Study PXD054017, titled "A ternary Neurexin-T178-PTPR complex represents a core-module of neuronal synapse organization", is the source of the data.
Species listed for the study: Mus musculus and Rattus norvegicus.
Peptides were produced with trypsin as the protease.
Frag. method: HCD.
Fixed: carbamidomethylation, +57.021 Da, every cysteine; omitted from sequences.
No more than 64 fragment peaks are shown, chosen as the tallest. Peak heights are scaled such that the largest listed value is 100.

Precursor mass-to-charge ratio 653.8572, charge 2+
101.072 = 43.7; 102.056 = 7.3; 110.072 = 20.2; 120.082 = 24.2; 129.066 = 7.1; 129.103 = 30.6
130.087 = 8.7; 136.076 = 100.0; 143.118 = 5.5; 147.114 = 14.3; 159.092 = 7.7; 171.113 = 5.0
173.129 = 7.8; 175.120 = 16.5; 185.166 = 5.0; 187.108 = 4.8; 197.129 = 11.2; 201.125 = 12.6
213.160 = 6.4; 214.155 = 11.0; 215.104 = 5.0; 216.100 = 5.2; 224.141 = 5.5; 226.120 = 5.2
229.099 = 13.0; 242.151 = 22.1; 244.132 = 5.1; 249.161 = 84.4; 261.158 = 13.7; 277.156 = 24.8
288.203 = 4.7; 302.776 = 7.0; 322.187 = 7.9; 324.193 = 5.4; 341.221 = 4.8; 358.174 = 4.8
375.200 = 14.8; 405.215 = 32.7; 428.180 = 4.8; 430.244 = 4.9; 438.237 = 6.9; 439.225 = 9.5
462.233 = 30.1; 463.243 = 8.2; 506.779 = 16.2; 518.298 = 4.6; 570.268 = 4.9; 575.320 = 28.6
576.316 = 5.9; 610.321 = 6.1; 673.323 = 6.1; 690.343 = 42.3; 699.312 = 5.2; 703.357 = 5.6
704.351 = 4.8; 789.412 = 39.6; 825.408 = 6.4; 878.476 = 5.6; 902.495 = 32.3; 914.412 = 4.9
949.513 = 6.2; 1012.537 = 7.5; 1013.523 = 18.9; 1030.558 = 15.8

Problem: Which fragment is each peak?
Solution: 101.072 is immonium Q | 129.103 is y1-18 | 130.087 is y1-17 | 136.076 is immonium Y | 147.114 is y1 | 173.129 is int LS-28 | 185.166 is int LV-28 | 187.108 is int VD-28 | 201.125 is int LS | 213.160 is int LV | 214.155 is int LQ-28 | 215.104 is int VD | 242.151 is int LQ | 244.132 is y2-17 | 249.161 is a2 | 261.158 is y2 | 277.156 is b2 | 341.221 is int QLV | 358.174 is y3-17 | 375.200 is y3 | 405.215 is b3 | 462.233 is y4 | 506.779 is y9-18(2+) | 518.298 is b4 | 575.320 is y5 | 673.323 is y6-17 | 690.343 is y6 | 789.412 is y7 | 902.495 is y8 | 1012.537 is y9-18 | 1013.523 is y9-17 | 1030.558 is y9

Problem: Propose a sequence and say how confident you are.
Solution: YLQLVDLSNNK
Confidence in the match: very high, 99%

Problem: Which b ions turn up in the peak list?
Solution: b2, b3 and b4.

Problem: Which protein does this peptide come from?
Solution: Slit homolog 1 protein (Slit1, Q80TR4, Mus musculus), residues 785 to 795; it is shared, with other genes numbering 2.

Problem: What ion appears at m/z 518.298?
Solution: The ion b4 accounts for m/z 518.298: the first 4 residues (YLQL), charge 1+.

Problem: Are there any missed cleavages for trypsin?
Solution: No missed sites.